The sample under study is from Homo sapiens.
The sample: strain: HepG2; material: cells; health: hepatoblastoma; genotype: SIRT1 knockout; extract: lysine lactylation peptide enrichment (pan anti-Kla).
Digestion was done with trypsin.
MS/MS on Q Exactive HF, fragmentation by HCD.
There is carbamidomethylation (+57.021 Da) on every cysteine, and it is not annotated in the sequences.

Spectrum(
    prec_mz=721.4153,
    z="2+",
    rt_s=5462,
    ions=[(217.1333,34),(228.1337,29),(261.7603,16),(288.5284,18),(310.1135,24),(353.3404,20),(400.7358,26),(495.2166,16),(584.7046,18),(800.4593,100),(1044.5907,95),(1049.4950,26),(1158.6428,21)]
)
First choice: GIINPFPASK(lac)GIR (doubtful, 35%)
Observed mass: 1440.816 Da
Annotation: 800.4593 y7, 1044.5907 y9, 228.1337 internal IN, 400.7358 y7++, 1158.6428 y10